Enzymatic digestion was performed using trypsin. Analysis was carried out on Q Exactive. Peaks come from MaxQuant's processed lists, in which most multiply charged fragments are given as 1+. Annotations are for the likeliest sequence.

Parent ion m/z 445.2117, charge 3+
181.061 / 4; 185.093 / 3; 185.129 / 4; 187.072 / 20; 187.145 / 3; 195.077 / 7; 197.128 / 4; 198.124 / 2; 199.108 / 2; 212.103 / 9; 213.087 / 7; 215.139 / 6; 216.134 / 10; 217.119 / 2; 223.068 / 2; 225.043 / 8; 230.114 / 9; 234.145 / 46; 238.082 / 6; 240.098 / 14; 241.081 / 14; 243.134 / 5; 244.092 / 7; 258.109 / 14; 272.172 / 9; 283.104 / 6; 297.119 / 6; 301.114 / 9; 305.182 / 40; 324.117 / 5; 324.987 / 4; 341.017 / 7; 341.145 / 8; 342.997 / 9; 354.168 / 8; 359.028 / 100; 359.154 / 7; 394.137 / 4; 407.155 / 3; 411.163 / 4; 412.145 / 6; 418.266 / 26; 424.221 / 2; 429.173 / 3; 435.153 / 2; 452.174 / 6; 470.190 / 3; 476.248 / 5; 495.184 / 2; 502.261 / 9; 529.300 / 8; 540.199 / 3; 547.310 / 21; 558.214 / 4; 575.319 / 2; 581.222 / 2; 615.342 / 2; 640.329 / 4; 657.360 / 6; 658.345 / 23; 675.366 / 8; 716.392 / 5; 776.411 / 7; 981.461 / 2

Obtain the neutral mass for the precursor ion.
Computed: 1332.613 Da. Method: (m/z − 1.00728) × 3.

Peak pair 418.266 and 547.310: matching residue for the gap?
The gap comes to 129.044. The residue that fits is glutamate (E), residue mass 129.043.

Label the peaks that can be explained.
234.145 is y2 +SK | 305.182 is y3 +A | 418.266 is y4 +L | 547.310 is y5 +E | 675.366 is y6 +Q | 776.411 is y7 +T | 301.114 is b4 | 429.173 is b5 +Q | 558.214 is b6 +E | 216.134 is y2-H2O | 217.119 is y2-NH3 | 529.300 is y5-H2O | 657.360 is y6-H2O | 658.345 is y6-NH3 | 283.104 is b4-H2O | 411.163 is b5-H2O | 412.145 is b5-NH3 | 540.199 is b6-H2O | 244.092 is internal-GGE | 341.145 is internal-QET-H2O | 359.154 is internal-QET

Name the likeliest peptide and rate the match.
GGGEQETQELASK
P(correct): 0.99

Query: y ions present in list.
y2, y3, y4, y5, y6 and y7.

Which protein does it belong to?
Transcriptional regulator protein Pur-beta (PURB, Q96QR8), residues 25 to 37.

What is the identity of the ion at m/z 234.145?
m/z 234.145 represents y2, namely the last 2 residues (SK), charge 1+.

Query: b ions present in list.
b4, b5 and b6.